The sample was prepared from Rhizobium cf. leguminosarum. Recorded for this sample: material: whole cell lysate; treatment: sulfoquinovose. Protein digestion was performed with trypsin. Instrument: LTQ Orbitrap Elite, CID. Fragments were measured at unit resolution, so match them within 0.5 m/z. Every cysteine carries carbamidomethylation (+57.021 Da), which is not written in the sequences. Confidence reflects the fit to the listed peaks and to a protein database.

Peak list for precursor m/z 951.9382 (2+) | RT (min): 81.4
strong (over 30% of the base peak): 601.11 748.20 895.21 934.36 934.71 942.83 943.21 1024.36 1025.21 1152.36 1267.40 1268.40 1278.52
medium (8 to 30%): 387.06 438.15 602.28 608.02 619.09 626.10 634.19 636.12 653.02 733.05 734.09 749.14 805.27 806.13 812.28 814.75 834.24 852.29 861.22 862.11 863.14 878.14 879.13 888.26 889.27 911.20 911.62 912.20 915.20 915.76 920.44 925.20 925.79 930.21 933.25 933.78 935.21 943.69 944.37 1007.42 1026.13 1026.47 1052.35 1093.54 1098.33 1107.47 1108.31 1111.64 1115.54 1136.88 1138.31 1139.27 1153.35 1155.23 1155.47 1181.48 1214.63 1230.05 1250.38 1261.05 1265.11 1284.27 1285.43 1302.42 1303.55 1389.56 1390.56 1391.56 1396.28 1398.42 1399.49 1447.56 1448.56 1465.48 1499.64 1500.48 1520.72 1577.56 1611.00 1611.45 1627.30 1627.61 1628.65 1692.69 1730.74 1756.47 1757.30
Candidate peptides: {"QFQTMDQYIFYYQK": "high"}
Modified residues: none; Calculated mass: 1901.8658 Da; Cleavages seen: 9 of 13; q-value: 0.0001; Residues whose order the peaks leave open: Q1-F2, Y8-I9, Y12-K14
Identified fragments:
y3+ 438.15
y4+ 601.11
y5+ 748.20
y7+ 1024.36
y8+ 1152.36
y9+ 1267.40
y9++ 634.19
y10+ 1398.42
y11+ 1499.64
y12+ 1627.61
b5+ 636.12
b7+ 879.13
b9+ 1155.47
b10+ 1302.42
b11+ 1465.48
y9-NH3+ 1250.38
b3-NH3+ 387.06
b5-NH3+ 619.09
b6-H2O+ 733.05
b8-NH3+ 1025.21
b9-NH3+ 1138.31
b10-NH3+ 1285.43
b11-H2O+ 1447.56
y6+ or b7-H2O+ 861.22
precursor-H2O++ 942.83
y4+ M+1 602.28
y5+ M+1 749.14
b8-NH3+ M+1 1026.13
b9-NH3+ M+1 1139.27
y8+ M+1 1153.35
y9+ M+1 1268.40
b10+ M+1 1303.55
b11-H2O+ M+1 1448.56
y12+ M+1 1628.65